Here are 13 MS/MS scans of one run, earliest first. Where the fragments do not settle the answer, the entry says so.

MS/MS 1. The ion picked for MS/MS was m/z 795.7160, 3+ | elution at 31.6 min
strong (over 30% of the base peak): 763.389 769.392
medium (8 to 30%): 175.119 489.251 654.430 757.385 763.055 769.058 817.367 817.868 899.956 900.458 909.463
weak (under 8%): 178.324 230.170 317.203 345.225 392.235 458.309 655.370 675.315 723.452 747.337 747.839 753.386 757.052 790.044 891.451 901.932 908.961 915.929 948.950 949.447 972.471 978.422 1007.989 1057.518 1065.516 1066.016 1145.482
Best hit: (tmt)-SGDGESSEGGSSARAS(ph)PVLAVR, probability 0.90
Precursor mass error: +3.8 ppm | Explained intensity: 45%
Labelled peaks: 489.251 (b3), 654.430 (y6), 817.868 (b16-H3PO4²⁺ iso1), 763.055 (prec-H3PO4³⁺), 900.458 (y19-H3PO4²⁺ iso1), 817.367 (b16-H3PO4²⁺), 175.119 (y1), 899.956 (y19-H3PO4²⁺), 790.044 (prec-NH3³⁺), 949.447 (y19²⁺ iso1), 230.170 (tag ion), 675.315 (b5), 345.225 (y3), 747.839 (b14²⁺ iso1), 978.422 (b8), 747.337 (b14²⁺), 458.309 (y4), 655.370 (y14-H3PO4²⁺), 948.950 (y19²⁺), 723.452 (y7-H3PO4), 317.203 (b1)

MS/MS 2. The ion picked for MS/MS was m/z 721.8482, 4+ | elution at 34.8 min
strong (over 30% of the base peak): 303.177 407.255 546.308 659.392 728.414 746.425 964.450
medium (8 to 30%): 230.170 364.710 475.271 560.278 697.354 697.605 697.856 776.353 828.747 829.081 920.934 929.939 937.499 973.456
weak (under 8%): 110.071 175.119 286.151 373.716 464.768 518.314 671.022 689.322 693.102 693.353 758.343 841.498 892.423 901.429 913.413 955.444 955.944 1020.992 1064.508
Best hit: (tmt)-SASALSISGGEEK(tmt)S(ph)EHSEAADQR, probability 0.50; alternatively (tmt)-SASALSIS(ph)GGEEK(tmt)SEHSEAADQR, probability 0.45
Labelled peaks (best match): 303.177 (y2), 546.308 (b4), 728.414 (b6-H2O), 746.425 (b6), 964.450 (y16-H3PO4²⁺), 659.392 (b5), 697.605 (prec-H3PO4⁴⁺ iso1), 920.934 (y15-H3PO4²⁺), 697.856 (prec-H3PO4⁴⁺ iso2), 475.271 (b3), 697.354 (prec-H3PO4⁴⁺), 776.353 (y7), 937.499 (b15-H3PO4²⁺), 560.278 (y5), 230.170 (tag ion), 518.314 (a4), 913.413 (y8), 758.343 (y7-H2O), 689.322 (y6), 110.071 (H immonium), 1064.508 (y18-H3PO4²⁺), 841.498 (b7-H2O), 286.151 (y2-NH3), 892.423 (y14-H3PO4²⁺), 1020.992 (y17-H3PO4²⁺), 175.119 (y1)

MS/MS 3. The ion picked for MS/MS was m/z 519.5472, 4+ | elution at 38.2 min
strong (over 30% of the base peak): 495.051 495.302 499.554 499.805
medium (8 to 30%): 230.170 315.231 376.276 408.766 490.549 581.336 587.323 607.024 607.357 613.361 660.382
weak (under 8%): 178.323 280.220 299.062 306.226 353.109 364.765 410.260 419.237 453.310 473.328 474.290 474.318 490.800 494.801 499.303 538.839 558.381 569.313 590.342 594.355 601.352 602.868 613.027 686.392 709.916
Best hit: (tmt)-K(tmt)YS(ph)QVDNLK(tmt)GR, probability 0.85
Precursor mass error: +2.5 ppm | Explained intensity: 46%
Labelled peaks: 495.051 (prec-H3PO4⁴⁺), 495.302 (prec-H3PO4⁴⁺ iso1), 408.766 (y5²⁺), 230.170 (tag ion), 581.336 (b6-H3PO4²⁺), 410.260 (b3-H3PO4²⁺), 474.290 (b4-H3PO4²⁺)

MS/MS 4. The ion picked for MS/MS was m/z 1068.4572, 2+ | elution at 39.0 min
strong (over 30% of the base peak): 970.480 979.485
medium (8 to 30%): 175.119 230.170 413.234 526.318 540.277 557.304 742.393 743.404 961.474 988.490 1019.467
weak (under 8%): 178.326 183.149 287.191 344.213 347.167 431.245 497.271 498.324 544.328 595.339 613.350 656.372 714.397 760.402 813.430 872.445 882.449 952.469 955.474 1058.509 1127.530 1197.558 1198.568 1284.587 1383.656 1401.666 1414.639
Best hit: (tmt)-GGSIS(ph)EAS(ph)GEESVPLGDR, probability 0.60; alternatively (tmt)-GGS(ph)ISEAS(ph)GEESVPLGDR, probability 0.35
Labelled peaks (best match): 557.304 (y5), 175.119 (y1), 413.234 (b3-H2O), 540.277 (y5-NH3), 526.318 (b4-H2O), 230.170 (tag ion), 1019.467 (prec-H3PO4²⁺), 743.404 (y7), 742.393 (b6-H3PO4), 1058.509 (y10), 872.445 (y8), 344.213 (b2), 1198.568 (y12-H3PO4), 1127.530 (y11-H3PO4), 431.245 (b3), 813.430 (b7-H3PO4), 287.191 (b1), 656.372 (y6), 544.328 (b4), 613.350 (b5-H3PO4), 347.167 (y3)

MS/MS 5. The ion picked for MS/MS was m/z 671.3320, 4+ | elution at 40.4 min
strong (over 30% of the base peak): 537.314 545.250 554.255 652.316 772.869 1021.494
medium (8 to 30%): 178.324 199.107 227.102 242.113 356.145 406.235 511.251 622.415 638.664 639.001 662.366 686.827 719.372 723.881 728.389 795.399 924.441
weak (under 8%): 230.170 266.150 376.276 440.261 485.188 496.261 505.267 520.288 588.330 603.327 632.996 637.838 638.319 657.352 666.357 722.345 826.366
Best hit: (tmt)-RSDS(ph)APPSPVSATVPEEEPPAPR, probability 0.90; alternatively (tmt)-RSDSAPPS(ph)PVSATVPEEEPPAPR, probability 0.05
Precursor mass error: +3.3 ppm | Explained intensity: 80%
Labelled peaks (best match): 1021.494 (y9), 537.314 (y5), 545.250 (b8-H2O²⁺), 772.869 (b13-H2O²⁺), 554.255 (b8²⁺), 652.316 (b10²⁺), 728.389 (b5-H3PO4), 686.827 (b11-H2O²⁺), 511.251 (y9²⁺), 795.399 (y7), 227.102 (PE internal), 924.441 (y8), 199.107 (PE-CO internal), 356.145 (PEE internal), 266.150 (APP internal), 603.327 (b10-H3PO4²⁺), 520.288 (y5-NH3), 722.345 (b12-H2O²⁺), 485.188 (PEEE internal), 657.352 (b4-H3PO4), 666.357 (y6), 230.170 (tag ion), 638.319 (y12-NH3²⁺), 588.330 (b3), 440.261 (y4), 826.366 (b5), 505.267 (b8-H3PO4²⁺)

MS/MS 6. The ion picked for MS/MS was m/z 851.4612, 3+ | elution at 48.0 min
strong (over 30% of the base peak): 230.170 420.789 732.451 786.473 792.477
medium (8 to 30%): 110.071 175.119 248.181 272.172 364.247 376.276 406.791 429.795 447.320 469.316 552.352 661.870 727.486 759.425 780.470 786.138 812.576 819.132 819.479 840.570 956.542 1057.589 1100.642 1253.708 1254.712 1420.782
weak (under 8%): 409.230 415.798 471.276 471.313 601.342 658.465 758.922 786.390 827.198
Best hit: (tmt)-AK(tmt)S(ph)LPPS(ph)PVTHSPLLHPR, probability 0.99
Precursor mass error: +5.3 ppm | Explained intensity: 51%
Labelled peaks: 230.170 (tag ion), 420.789 (b4-H3PO4²⁺), 732.451 (y6), 840.570 (b4-H3PO4), 819.479 (y7), 364.247 (b3-H3PO4²⁺), 727.486 (b3-H3PO4), 1057.589 (y9), 110.071 (H immonium), 175.119 (y1), 272.172 (y2), 1254.712 (y11 iso1), 956.542 (y8), 1253.708 (y11), 469.316 (b5-H3PO4²⁺), 759.425 (y14-H3PO4²⁺ iso1), 661.870 (y12-H3PO4²⁺), 409.230 (y3), 758.922 (y14-H3PO4²⁺), 601.342 (b7-H3PO4²⁺), 658.465 (b2)

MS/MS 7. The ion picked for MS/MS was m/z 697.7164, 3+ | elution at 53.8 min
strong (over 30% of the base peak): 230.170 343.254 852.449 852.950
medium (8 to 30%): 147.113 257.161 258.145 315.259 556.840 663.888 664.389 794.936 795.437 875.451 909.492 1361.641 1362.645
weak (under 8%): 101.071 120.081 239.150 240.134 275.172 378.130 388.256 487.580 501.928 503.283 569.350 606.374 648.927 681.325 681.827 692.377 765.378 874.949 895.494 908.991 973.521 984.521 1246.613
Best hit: no reliable match

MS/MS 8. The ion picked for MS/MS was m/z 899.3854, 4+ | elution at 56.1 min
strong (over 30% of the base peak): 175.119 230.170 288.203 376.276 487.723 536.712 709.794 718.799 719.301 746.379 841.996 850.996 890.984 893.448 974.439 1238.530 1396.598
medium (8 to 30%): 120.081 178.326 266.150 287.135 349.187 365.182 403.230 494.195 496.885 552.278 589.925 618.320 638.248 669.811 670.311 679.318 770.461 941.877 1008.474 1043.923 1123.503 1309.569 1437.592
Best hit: (tmt)-C(mmts)DGSPRT(ph)PPST(ph)PPATANLSADDDFQNTDLR, probability 0.65; alternatively (tmt)-C(mmts)DGSPRT(ph)PPS(ph)TPPATANLSADDDFQNTDLR, probability 0.25; alternatively (tmt)-C(mmts)DGS(ph)PRTPPST(ph)PPATANLSADDDFQNTDLR, probability 0.05
Labelled peaks (best match): 288.203 (y2), 974.439 (b7-H3PO4), 719.301 (b11-H3PO4²⁺ iso1), 718.799 (b11-H3PO4²⁺), 487.723 (b7-H3PO4²⁺), 230.170 (tag ion), 893.448 (y7), 536.712 (b7²⁺), 175.119 (y1), 1238.530 (y10), 746.379 (y6), 1396.598 (y12), 1123.503 (y9), 552.278 (PPATAN internal), 618.320 (y5), 1008.474 (y8), 494.195 (b2), 1309.569 (y11), 120.081 (F immonium), 365.182 (y6-NH3²⁺), 638.248 (b4), 403.230 (y3), 941.877 (b15-H2O²⁺), 266.150 (PPA internal), 287.135 (TAN internal)

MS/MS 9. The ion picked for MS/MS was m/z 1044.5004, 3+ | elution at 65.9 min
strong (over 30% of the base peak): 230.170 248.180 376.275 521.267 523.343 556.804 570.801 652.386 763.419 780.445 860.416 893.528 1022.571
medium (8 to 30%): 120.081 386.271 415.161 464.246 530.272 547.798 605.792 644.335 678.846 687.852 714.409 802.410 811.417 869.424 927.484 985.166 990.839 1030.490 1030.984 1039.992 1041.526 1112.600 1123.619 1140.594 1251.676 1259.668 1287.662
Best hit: (tmt)-RAGAEGSS(ph)NVFSM(ox)FDQTQIQEFK(tmt), probability 0.70; alternatively (tmt)-RAGAEGS(ph)SNVFSM(ox)FDQTQIQEFK(tmt), probability 0.30
Labelled peaks (best match): 780.445 (y4), 376.275 (y1), 523.343 (y2), 230.170 (tag ion), 652.386 (y3), 893.528 (y5), 521.267 (b9-H3PO4²⁺), 570.801 (b10-H3PO4²⁺), 763.419 (y4-NH3), 644.335 (b11-H3PO4²⁺), 120.081 (F immonium), 927.484 (b8-H3PO4), 386.271 (b1), 464.246 (b8-H3PO4²⁺), 714.409 (b5), 1287.662 (b11-H3PO4), 1041.526 (b9-H3PO4), 1140.594 (b10-H3PO4), 687.852 (b12-H3PO4²⁺)

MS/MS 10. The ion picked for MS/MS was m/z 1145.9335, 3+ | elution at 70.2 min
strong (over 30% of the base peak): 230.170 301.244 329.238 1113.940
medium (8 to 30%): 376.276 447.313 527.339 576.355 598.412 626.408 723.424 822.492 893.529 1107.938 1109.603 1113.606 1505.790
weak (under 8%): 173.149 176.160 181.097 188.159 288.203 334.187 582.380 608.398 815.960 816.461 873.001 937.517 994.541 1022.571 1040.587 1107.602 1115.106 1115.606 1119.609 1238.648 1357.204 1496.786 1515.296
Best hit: (tmt)-VPTVPPRPGSSLSGS(ph)IENLESEAVFEAK(tmt), probability 0.35; alternatively (tmt)-VPTVPPRPGSSLS(ph)GSIENLESEAVFEAK(tmt), probability 0.25; alternatively (tmt)-VPTVPPRPGSS(ph)LSGSIENLESEAVFEAK(tmt), probability 0.15; alternatively (tmt)-VPTVPPRPGS(ph)SLSGSIENLESEAVFEAK(tmt), probability 0.10
Labelled peaks (best match): 230.170 (tag ion), 329.238 (b1), 301.244 (a1), 723.424 (y4), 447.313 (y2), 376.276 (y1), 626.408 (b4), 576.355 (y3), 893.529 (y6), 822.492 (y5), 1109.603 (y8), 527.339 (b3), 598.412 (a4), 816.461 (b15-H3PO4²⁺ iso1), 1022.571 (y7), 815.960 (b15-H3PO4²⁺), 1115.606 (b20-H3PO4²⁺ iso1), 1238.648 (y9), 608.398 (b4-H2O), 1115.106 (b20-H3PO4²⁺)

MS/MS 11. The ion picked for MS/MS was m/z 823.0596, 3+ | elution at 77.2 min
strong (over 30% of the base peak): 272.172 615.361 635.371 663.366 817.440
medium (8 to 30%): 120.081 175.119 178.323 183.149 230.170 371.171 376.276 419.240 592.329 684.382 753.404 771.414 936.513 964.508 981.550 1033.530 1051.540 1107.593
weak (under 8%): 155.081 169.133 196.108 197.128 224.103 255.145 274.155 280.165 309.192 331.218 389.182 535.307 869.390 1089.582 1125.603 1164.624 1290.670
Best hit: (tmt)-TFGGAPGFSLGS(ph)PLSS(ph)PVFPR, probability 0.95
Precursor mass error: -0.8 ppm | Explained intensity: 79%
Labelled peaks: 663.366 (b5), 615.361 (y5), 272.172 (y2), 817.440 (b7), 635.371 (a5), 592.329 (b4), 120.081 (F immonium), 230.170 (tag ion), 771.414 (y7-H3PO4), 1051.540 (b9), 419.240 (y3), 964.508 (b8), 175.119 (y1), 1033.530 (b9-H2O), 981.550 (y9-H3PO4), 684.382 (y6-H3PO4), 936.513 (a8), 155.081 (PG internal), 1290.670 (b12-H3PO4), 869.390 (y7), 255.145 (y2-NH3), 1164.624 (b10), 535.307 (b3), 331.218 (b1), 169.133 (PV-CO internal), 389.182 (PGFS internal), 197.128 (PV internal)

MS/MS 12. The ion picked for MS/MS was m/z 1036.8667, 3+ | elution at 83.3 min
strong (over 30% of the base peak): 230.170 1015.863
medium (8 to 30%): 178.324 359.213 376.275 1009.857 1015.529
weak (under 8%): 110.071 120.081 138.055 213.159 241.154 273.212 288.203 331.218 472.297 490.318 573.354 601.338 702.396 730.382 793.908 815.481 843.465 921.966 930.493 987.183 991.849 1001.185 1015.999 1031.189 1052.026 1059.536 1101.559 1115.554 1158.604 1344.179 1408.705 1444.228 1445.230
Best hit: (tmt)-ELEEISERLEEAGGATSAQIEM(ox)NK(tmt), probability 0.99
Precursor mass error: +2.7 ppm | Explained intensity: 44%
Labelled peaks: 230.170 (tag ion), 1015.529 (prec-CH4SO³⁺), 376.275 (y1), 359.213 (b1), 573.354 (y3-CH4SO), 1115.554 (b19²⁺), 702.396 (y4-CH4SO), 730.382 (b4), 843.465 (b5), 601.338 (b3), 815.481 (y5-CH4SO), 490.318 (y2), 793.908 (b11²⁺), 1031.189 (prec-NH3³⁺), 472.297 (b2), 1015.999 (b17²⁺), 930.493 (b6), 331.218 (a1), 1059.536 (b7), 921.966 (b15²⁺)

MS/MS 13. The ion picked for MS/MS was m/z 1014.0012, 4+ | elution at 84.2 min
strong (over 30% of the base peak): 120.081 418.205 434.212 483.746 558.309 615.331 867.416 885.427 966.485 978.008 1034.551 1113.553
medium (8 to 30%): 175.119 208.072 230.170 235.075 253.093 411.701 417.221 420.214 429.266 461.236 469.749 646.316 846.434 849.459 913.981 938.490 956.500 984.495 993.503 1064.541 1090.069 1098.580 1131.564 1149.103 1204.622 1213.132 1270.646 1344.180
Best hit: (tmt)-AGAEGSSNVFSMFDQTQIQEFK(tmt)EAFTVIDQNR, probability 0.60
Labelled peaks: 615.331 (b5), 558.309 (b4), 120.081 (F immonium), 885.427 (b8-H2O), 984.495 (b9-H2O), 417.221 (y3), 230.170 (tag ion), 175.119 (y1), 429.266 (b3), 1131.564 (b10-H2O)

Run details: Sample from Mus musculus. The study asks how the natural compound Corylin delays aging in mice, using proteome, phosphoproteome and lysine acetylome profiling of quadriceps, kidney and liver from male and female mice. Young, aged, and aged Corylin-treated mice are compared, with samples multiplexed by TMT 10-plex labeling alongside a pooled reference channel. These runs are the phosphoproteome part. Sample details: strain: C57BL/6J; material: quadriceps muscle; extract: TiO2 phosphopeptide enrichment (acetyl-lysine flow-through); sex: male; mixed groups: young, aged, aged + Corylin, pooled reference. The protein sample was treated with trypsin for digestion. Data acquired on Orbitrap Fusion Lumos.